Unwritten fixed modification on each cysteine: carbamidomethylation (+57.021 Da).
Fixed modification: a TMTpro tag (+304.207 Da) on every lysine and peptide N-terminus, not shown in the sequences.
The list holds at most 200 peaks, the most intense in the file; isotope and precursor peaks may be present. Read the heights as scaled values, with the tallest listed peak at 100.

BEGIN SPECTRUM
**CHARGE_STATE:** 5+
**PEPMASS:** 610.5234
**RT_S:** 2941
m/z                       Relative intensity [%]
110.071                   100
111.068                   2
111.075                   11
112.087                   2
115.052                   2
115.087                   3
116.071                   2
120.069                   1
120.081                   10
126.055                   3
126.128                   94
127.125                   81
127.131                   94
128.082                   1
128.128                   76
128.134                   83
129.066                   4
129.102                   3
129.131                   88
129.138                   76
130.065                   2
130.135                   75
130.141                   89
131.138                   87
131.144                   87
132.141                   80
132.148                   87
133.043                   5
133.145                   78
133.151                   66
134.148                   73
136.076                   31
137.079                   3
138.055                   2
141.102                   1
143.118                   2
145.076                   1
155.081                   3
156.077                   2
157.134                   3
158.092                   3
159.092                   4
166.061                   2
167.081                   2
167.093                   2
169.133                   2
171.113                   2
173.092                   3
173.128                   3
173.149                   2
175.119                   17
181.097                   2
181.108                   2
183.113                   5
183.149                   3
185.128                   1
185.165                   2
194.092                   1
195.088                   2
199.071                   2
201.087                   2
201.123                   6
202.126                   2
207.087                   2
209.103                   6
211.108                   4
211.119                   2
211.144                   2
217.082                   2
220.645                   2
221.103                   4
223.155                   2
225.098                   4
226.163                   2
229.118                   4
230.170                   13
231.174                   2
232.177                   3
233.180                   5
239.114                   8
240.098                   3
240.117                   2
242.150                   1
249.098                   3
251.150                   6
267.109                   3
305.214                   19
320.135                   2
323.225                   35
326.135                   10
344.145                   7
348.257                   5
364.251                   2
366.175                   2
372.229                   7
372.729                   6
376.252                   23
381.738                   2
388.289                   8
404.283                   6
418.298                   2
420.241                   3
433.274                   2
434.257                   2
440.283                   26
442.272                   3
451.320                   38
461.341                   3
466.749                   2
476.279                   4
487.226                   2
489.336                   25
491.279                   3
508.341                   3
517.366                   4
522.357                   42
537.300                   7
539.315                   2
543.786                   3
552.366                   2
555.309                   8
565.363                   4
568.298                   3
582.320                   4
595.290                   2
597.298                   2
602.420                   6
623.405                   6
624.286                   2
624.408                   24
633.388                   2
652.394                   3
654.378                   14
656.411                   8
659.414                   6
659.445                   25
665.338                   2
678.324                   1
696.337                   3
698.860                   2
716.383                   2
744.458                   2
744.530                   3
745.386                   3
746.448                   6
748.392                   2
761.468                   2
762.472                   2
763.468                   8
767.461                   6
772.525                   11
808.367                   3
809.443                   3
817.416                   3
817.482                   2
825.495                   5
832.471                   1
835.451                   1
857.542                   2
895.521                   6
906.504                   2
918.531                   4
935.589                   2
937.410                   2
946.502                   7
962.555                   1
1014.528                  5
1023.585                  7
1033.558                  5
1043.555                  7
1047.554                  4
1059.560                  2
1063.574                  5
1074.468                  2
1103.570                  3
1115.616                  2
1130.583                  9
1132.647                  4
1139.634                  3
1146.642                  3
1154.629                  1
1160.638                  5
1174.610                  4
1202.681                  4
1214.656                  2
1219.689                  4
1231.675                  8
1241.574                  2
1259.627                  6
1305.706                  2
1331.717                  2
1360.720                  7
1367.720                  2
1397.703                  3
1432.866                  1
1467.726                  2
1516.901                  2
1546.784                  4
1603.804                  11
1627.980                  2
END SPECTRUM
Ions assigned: 451.320 [y1 +K]; 226.163 [y1^2]; 522.357 [y2 +A]; 659.414 [y3 +H]; 746.448 [y4 +S]; 817.482 [y5 +A]; 918.531 [y6 +T]; 1033.558 [y7 +D]; 1146.642 [y8 +L]; 555.309 [b2 +YS]; 654.378 [b3 +V]; 767.461 [b4 +L]; 895.521 [b5 +Q]; 1023.585 [b6 +Q]; 1160.638 [b7 +H]; 1231.675 [b8 +A]; 1360.720 [b9 +E]; 716.383 [b10^2 +A]; 1546.784 [b11 +D]; 1603.804 [b12 +G]; 537.300 [b2-18]; 1214.656 [b8-17]; 440.283 [a1]; 1132.647 [a7]; 155.081 [internal TA-18]; 157.134 [internal AL-28]; 173.092 [internal TA]; 181.108 [internal HA-28]; 185.128 [internal AL]; 199.071 [internal DT-18]; 201.087 [internal AE]; 201.123 [internal VE-28]; 207.087 [internal SH-18]; 209.103 [internal HA]; 211.108 [internal VE-18]; 217.082 [internal DT]; 225.098 [internal SH]; 229.118 [internal VE]; 242.150 [internal LQ]; 110.071 [Imm-H]; 136.076 [Imm-Y]; 305.214 [whole tag]; 126.128 [reporter ion]; 127.125 [reporter ion]; 127.131 [reporter ion]; 128.128 [reporter ion]; 128.134 [reporter ion]; 129.131 [reporter ion]; 129.138 [reporter ion]; 130.135 [reporter ion]; 130.141 [reporter ion]; 131.138 [reporter ion]; 131.144 [reporter ion]; 132.141 [reporter ion]; 132.148 [reporter ion]; 133.145 [reporter ion]; 133.151 [reporter ion]; 134.148 [reporter ion]; 111.075 [Imm-H isotope]; 137.079 [Imm-Y isotope]; 202.126 [internal VE-28 isotope]
Candidate: YSVLQQHAEADGVEALDTASHAK - high, 99%
PTMs: only the fixed ones | Formula: C120[13C]14H212N32[15N]4O44 | Bonds covered: 19 of 22 | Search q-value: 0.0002 | Organism: Rattus norvegicus | Observed mass: 3047.581 Da

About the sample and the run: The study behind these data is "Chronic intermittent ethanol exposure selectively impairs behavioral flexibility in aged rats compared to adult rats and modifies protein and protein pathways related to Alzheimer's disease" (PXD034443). The specimen is from Rattus norvegicus. Experimental condition: material: hippocampus; time: young adult (8 weeks old at start); tmt mix: ethanol gavage and water gavage rats; fraction: 22. Cleaved with trypsin. Instrument for these spectra: Q Exactive HF.